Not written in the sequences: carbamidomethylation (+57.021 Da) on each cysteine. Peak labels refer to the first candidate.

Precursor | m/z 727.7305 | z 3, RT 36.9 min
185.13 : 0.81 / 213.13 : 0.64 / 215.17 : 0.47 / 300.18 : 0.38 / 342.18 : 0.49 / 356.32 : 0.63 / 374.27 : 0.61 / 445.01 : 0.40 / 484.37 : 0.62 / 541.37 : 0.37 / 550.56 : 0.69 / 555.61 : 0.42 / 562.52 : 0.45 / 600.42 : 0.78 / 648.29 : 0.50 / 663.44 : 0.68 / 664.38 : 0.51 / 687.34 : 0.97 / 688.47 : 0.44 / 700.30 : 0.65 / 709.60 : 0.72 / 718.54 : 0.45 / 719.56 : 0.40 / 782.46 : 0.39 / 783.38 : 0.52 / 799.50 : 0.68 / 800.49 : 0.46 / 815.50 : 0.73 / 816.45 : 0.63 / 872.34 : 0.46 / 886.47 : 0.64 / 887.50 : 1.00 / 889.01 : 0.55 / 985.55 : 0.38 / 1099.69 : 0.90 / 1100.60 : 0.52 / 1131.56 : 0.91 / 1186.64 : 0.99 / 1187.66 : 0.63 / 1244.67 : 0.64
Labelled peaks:
  687.34 y7
  887.50 y9 +SI
  1099.69 y11 +PD
  550.56 y11^2+
  1186.64 y12 +S
  799.50 b7
  648.29 b12^2+
  783.38 b15^2+ +SIA
  688.47 y7 isotope
  1100.60 y11 isotope
  1187.66 y12 isotope
Plausible peptides:
1. EKLNLSNPVSPDSIADLAAVK (prob. 90%)
Modified residues: none; Monoisotopic mass: 2180.1689 Da; Matched intensity: 33%; Precursor neutral mass: 2180.170 Da; Order not fixed by the main ion series: E1-N7, P8-V9, P11-D12, S13-I14, D16-K21

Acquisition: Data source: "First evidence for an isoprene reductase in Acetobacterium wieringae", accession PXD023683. The proteins underwent trypsin digestion. MS instrument: Orbitrap Fusion Lumos | fragmentation: HCD. Low-resolution MS/MS; allow 0.5 m/z on fragment masses.